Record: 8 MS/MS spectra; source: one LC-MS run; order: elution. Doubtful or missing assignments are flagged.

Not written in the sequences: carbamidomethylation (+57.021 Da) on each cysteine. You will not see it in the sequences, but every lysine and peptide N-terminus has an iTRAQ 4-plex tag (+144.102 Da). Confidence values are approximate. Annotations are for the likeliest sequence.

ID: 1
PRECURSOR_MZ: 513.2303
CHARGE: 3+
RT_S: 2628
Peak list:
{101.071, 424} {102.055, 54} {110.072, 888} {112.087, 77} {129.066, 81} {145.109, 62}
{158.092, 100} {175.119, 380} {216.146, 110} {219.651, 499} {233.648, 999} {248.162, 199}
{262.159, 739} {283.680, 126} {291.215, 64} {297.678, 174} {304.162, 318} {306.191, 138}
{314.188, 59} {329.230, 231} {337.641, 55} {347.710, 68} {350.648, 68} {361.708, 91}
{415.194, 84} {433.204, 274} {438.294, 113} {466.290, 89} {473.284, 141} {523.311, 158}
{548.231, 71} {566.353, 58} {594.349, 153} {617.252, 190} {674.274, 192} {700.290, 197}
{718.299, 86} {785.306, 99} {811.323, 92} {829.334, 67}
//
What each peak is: y1 +R 175.119, y2 +E 304.162, y3 +E 433.204, y4 +D 548.231, b1 +A 216.146, b2 +L 329.230, b3 +H 466.290, b3(2+) 233.648, b4 +G 523.311, b4(2+) 262.159, b5 +A 594.349, b5(2+) 297.678, b6(2+) +Q 361.708, y1-NH3 158.092, y3-H2O 415.194, y5-H3PO4 617.252, y6-H3PO4 718.299, a3 438.294, a5 566.353, GA internal 129.066, imm. Q 101.071, imm. E 102.055, imm. H 110.072, imm. R-NH3 112.087, intact tag 145.109
Best match: ALHGAQTS(+79.97)DEER (fairly high)
Chemical formula: C56[13C]3H97N19[15N]O26P; Order not fixed by the main ion series: T7-S8

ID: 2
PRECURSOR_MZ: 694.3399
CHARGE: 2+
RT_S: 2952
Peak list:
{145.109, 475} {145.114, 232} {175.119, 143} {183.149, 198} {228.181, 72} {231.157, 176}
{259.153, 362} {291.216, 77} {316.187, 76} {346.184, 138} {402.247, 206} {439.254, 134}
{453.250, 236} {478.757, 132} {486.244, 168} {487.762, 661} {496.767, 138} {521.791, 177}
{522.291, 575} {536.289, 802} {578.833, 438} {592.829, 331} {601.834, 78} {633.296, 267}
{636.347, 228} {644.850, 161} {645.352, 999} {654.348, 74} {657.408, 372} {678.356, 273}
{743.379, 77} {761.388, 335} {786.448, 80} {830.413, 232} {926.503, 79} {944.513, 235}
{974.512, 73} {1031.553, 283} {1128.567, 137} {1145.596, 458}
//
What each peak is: y3 +PLS 316.187, b1 +N 259.153, b2 +S 346.184, b5 +GTE 633.296, b6(2+) +K 453.250, y5-H3PO4 657.408, y6-H3PO4 786.448, y8-H3PO4 944.513, y9-H3PO4 1031.553, b4-H2O 486.244, b7-H3PO4 974.512, b7-H3PO4(2+) 487.762, b8-H3PO4(2+) 536.289, b9-H3PO4(2+) 592.829, a1 231.157, parent-H3PO4(2+) 645.352, EK internal 402.247, intact tag 145.109
Best match: NSGTEKS(+79.97)PLS (high)
Chemical formula: C49[13C]6H95N14[15N]2O23P; Order not fixed by the main ion series: G3-E5, P8-S10

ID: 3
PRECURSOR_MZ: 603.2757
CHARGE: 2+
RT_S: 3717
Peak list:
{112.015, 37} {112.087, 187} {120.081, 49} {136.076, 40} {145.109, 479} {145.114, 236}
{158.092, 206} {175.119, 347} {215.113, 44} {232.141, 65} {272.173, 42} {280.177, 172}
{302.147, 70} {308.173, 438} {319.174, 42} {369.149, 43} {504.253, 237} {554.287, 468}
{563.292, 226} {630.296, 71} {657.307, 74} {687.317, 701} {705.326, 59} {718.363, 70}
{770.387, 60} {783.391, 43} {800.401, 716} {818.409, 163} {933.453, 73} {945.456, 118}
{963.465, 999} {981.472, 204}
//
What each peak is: y1 +R 175.119, y2 +G 232.141, y3 +S 319.174, y6 +GGA 504.253, b1 +Y 308.173, y1-NH3 158.092, y2-NH3 215.113, y3-NH3 302.147, y8-H3PO4 630.296, y9-H3PO4 687.317, y10-H3PO4 800.401, b7-H3PO4 718.363, b10-H3PO4 933.453, a1 280.177, parent-H3PO4(2+) 554.287, imm. R-NH3 112.087, imm. Y 136.076, intact tag 145.109
Best match: YLGGS(+79.97)GGASGR (high)
Chemical formula: C44[13C]3H77N15[15N]O19P; Order not fixed by the main ion series: L2-S5, G6-A8

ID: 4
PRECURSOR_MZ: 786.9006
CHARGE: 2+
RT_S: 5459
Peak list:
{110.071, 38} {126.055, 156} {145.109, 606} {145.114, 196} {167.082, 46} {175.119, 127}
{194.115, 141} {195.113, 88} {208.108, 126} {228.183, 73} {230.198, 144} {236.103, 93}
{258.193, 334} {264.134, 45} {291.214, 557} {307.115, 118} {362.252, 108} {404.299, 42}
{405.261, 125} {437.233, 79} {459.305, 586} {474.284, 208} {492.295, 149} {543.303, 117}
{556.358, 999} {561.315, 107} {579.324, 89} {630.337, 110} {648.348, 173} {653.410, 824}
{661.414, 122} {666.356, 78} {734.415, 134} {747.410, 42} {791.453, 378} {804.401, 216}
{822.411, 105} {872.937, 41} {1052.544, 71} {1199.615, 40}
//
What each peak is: y1 +K 291.214, y2 +A 362.252, y3 +P 459.305, y4 +P 556.358, y5 +P 653.410, b1 +L 258.193, b2 +F 405.261, b3 +S 492.295, b4 +S 579.324, b5 +S 666.356, b3-H2O 474.284, b4-H2O 561.315, b5-H2O 648.348, b7-H3PO4 822.411, a1 230.198, PP internal 195.113, intact tag 145.109
Best match: LFSSSSS(+79.97)PPPAK (medium); alternatively LFSSSS(+79.97)SPPPAK (very low)

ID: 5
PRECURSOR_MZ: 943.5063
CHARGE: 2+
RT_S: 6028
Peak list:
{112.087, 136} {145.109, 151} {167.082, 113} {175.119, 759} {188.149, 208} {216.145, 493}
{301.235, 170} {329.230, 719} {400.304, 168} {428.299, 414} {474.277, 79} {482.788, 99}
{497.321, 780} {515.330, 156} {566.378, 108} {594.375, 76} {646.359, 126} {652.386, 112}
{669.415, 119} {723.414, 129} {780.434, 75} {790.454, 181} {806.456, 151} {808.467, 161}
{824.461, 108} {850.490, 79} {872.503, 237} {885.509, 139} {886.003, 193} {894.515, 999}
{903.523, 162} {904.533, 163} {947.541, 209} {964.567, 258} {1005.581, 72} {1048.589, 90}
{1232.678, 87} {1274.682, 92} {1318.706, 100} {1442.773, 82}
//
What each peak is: y1 +R 175.119, y6 669.415, y9 +PPT 964.567, y9(2+) 482.788, y12(2+) +PET 646.359, b1 +A 216.145, b2 +L 329.230, b3 +V 428.299, y6-NH3 652.386, y8-NH3 850.490, y9-NH3 947.541, y9-NH3(2+) 474.277, y10-NH3 1048.589, y12-NH3 1274.682, b4-H3PO4 497.321, b5-H3PO4 594.375, b6-H3PO4 723.414, b7-H3PO4 824.461, a1 188.149, a2 301.235, a3 400.304, parent-H3PO4(2+) 894.515, imm. R-NH3 112.087, intact tag 145.109
Best match: ALVS(+79.97)PETPPTPGALRR (high)
Chemical formula: C77[13C]3H137N23[15N]O26P; Order not fixed by the main ion series: P5-T7, P8-T10, P11-R15

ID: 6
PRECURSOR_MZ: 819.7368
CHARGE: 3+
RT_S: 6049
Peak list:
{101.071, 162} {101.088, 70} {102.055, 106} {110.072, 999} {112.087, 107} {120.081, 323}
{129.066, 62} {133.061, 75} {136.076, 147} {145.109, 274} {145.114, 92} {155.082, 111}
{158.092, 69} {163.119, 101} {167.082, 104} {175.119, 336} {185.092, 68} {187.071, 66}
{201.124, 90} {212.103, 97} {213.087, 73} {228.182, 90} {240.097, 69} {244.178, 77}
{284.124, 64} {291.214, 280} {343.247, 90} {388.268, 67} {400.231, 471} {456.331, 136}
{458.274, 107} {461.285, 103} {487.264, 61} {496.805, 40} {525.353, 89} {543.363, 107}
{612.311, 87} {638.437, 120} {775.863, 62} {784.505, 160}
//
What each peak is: y1 +R 175.119, y3 +PQ 400.231, y5 +PD 612.311, b1 +V 244.178, b2 +V 343.247, b3 +L 456.331, b4 +S 543.363, b6 +LQ 784.505, b7(2+) +H 461.285, b8(2+) +A 496.805, y1-NH3 158.092, b4-H2O 525.353, b5-H2O 638.437, PD-CO internal 185.092, DA internal 187.071, LS internal 201.124, PD internal 213.087, APD internal 284.124, imm. Q 101.071, imm. H 110.072, imm. R-NH3 112.087, intact tag 145.109
Best match: VVLSLQHAPDATSNST(+79.97)PDPQR (low); alternatively VVLSLQHAPDATS(+79.97)NSTPDPQR (very low); alternatively VVLSLQHAPDATSNS(+79.97)TPDPQR (very low); alternatively VVLSLQHAPDAT(+79.97)SNSTPDPQR (very low)

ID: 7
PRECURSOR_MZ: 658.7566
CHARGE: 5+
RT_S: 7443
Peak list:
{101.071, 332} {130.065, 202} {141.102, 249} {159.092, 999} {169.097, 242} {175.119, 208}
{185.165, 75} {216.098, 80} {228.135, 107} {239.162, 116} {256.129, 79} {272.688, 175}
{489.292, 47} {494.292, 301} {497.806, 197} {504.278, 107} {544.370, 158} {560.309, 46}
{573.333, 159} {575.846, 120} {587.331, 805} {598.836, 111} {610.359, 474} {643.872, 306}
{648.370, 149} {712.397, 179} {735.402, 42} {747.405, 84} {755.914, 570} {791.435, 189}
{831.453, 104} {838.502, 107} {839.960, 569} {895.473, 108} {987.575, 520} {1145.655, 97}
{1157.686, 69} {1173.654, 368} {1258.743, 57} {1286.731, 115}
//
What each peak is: y1 +R 175.119, y3 +PK 544.370, y3(2+) 272.688, b7 987.575, b7(2+) 494.292, b8 +W 1173.654, b8(2+) 587.331, b9 +I 1286.731, b9(2+) 643.872, y7-H3PO4 838.502, y8-H3PO4(2+) 497.806, y10-H3PO4(2+) 598.836, y11-H3PO4(2+) 648.370, y13-H3PO4(2+) 712.397, y14-H3PO4(2+) 755.914, y15-H3PO4(2+) 791.435, y16-H3PO4(2+) 839.960, a8 1145.655, a9 1258.743, PA-CO internal 141.102, PA internal 169.097, ASG internal 216.098, VQ internal 228.135, PAS internal 256.129, imm. Q 101.071, imm. W 159.092
Best match: LIRPEYAWIVQPASGAVSDRPGAS(+79.97)PKR (high)
Chemical formula: C139[13C]6H234N41[15N]2O42P; Order not fixed by the main ion series: L1-A7, V10-S24, P25-K26

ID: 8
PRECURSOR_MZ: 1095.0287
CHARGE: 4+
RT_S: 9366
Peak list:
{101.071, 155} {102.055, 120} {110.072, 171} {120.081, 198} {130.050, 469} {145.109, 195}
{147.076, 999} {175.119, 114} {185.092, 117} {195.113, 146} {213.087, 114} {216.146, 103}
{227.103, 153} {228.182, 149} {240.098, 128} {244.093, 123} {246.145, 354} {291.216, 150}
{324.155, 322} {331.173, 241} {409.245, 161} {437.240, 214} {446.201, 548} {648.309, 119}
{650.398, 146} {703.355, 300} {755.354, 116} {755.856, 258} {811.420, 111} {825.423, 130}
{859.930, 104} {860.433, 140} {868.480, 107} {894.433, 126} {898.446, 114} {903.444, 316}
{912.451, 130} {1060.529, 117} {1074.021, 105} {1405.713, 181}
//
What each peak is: y1 +Q 147.076, y2 +V 246.145, b1 +A 216.146, b2 +D 331.173, b3 +D 446.201, b11 1405.713, b11(2+) 703.355, b13(2+) +PF 825.423, b15(2+) +SS 912.451, b18(2+) +PPE 1074.021, y1-NH3 130.050, b14-H2O(2+) 859.930, b15-H2O(2+) 903.444, SP internal 185.092, PP internal 195.113, PD internal 213.087, EP internal 227.103, QD internal 244.093, PPE internal 324.155, PPEL internal 437.240, imm. Q 101.071, imm. E 102.055, imm. F 120.081, intact tag 145.109, b14-H2O(2+) 13C 860.433
Best match: ADDTFEALRIEPFSSPPELPDVM(+15.99)KPQDSGGSANEQAVQ (low)

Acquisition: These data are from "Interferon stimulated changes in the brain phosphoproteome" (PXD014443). Source organism: Mus musculus. Sample details: material: primary astrocytes; extract: singly phosphorylated peptides; fraction: 2. The protease here was trypsin. Source instrument: Q Exactive.